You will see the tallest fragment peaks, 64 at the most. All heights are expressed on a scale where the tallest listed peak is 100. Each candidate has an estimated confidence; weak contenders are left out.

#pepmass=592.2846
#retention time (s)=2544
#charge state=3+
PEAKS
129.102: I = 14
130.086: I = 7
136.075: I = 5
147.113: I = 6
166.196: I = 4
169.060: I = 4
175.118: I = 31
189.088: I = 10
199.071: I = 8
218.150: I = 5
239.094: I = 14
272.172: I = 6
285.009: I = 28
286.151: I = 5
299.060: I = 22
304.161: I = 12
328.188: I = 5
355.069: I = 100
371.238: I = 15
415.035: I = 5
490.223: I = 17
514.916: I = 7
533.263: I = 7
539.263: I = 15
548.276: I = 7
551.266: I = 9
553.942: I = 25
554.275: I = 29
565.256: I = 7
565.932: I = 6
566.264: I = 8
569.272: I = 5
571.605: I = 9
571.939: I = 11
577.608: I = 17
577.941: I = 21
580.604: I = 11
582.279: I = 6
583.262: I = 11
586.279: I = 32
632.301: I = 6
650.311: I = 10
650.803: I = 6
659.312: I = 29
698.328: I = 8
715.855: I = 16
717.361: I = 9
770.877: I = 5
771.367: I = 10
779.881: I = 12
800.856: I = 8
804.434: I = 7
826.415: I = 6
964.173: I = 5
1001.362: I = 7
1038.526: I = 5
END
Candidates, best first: no confident match

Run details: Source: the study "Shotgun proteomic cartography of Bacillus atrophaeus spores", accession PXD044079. Sample source (organism): Bacillus atrophaeus ATCC 9372. Sample conditions: strain: ATCC 9372; material: spores; extract: SDS-PAGE single band, trypsin digest. The proteins were cleaved with trypsin. Source instrument: Q Exactive HF.